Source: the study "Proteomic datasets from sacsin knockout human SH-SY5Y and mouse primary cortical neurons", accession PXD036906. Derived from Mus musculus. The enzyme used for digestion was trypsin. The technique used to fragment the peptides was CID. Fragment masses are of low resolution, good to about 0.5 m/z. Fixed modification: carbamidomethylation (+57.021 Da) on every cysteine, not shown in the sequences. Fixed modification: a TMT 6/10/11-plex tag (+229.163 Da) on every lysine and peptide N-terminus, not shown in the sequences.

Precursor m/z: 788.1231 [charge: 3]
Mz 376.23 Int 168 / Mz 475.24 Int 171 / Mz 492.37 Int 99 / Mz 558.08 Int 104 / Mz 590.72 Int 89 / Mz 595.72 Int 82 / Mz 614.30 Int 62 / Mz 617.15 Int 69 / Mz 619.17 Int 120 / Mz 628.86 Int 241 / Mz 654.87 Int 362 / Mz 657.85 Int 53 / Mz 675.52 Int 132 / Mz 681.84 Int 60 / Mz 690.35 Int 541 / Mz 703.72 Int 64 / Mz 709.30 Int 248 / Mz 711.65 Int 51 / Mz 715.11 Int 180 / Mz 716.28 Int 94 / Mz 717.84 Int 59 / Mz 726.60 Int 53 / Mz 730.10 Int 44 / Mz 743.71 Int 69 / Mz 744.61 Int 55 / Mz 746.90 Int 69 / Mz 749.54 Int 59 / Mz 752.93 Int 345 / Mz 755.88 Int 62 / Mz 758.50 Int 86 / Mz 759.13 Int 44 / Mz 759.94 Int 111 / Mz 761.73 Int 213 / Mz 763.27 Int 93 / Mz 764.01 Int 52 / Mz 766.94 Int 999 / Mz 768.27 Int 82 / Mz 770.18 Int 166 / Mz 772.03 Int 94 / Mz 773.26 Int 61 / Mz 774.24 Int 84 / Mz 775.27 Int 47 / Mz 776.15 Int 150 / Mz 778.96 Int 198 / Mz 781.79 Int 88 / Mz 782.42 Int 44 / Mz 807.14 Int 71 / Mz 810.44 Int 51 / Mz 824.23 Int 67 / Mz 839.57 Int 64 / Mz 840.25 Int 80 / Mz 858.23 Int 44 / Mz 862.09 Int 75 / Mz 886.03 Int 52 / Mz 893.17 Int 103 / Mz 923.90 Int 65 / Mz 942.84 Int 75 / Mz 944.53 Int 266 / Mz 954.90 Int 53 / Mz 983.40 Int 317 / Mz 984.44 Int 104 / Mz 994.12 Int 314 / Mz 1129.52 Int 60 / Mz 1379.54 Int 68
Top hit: FQSQFLEAGAAPAVQLVK
Certainty: fairly high, 90%
Other candidates: none found
Mods: only the fixed ones
Molecular formula: C104[13C]8H178N24[15N]2O29
Calculated monoisotopic mass: 2361.3462 Da
Mass error: +0.5 ppm
Matched intensity: 33%
Bond coverage: 8 of 17
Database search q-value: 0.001
From protein: RNA polymerase II-associated protein 1 (Rpap1, Q80TE0)
Protein's organism: Mus musculus
Neutral mass: 2361.347 Da
Residues the ladder does not order: F1-S3, Q4-A8, P12-A13, V14-L16
Peak labels:
- y1+, 376.23
- y2+, 475.24
- y7++, 492.37
- b8++, 590.72
- b9++, 619.17
- b10++, 654.87
- b11++, 690.35
- b13++, 774.24
- y15++, 886.03
- b16++, 944.53
- y7+, 983.40
- y7+ M+1, 984.44
- b17++, 994.12
- b11+, 1379.54